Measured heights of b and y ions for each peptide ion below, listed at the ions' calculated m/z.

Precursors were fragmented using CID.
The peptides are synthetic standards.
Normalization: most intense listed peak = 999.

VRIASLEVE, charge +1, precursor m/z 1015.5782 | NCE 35
<369.261, 10> [b3]
<440.298, 30> [b4]
<527.330, 30> [b5]
<640.414, 90> [b6]
<769.457, 999> [b7]
<868.525, 350> [b8]
<916.510, 20> [y8]

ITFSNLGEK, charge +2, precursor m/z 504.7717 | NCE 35
<215.139, 260> [b2]
<333.177, 30> [y3]
<397.706, 130> [y7++]
<446.261, 20> [y4]
<448.230, 30> [y8++]
<449.239, 20> [b4]
<560.304, 50> [y5]
<647.336, 140> [y6]
<794.404, 999> [y7]
<862.430, 20> [b8]
<895.452, 120> [y8]

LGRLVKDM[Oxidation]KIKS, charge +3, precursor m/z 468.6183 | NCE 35
<311.683, 182> [y5++]
<334.234, 272> [b6++]
<369.197, 182> [y6++]
<391.748, 545> [b7++]
<433.244, 182> [y7++]
<440.298, 999> [b4]
<529.313, 454> [b9++]
<539.366, 818> [b5]
<585.855, 999> [b10++]
<622.359, 182> [y5]
<645.882, 182> [y11++]
<649.902, 636> [b11++]
<667.461, 363> [b6]
<737.386, 182> [y6]
<782.488, 272> [b7]

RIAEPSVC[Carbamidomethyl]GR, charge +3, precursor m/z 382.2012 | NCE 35
<175.119, 20> [y1]
<196.589, 70> [y3++]
<232.140, 140> [y2]
<235.640, 30> [b4++]
<246.123, 260> [y4++]
<270.192, 30> [b2]
<284.166, 40> [b5++]
<327.682, 360> [b6++]
<338.166, 490> [y6++]
<341.230, 170> [b3]
<392.171, 999> [y3]
<402.687, 10> [y7++]
<438.206, 10> [y8++]
<457.232, 100> [b8++]
<470.272, 619> [b4]
<485.742, 10> [b9++]
<491.239, 280> [y4]
<578.271, 60> [y5]
<654.357, 130> [b6]
<675.324, 10> [y6]
<753.425, 20> [b7]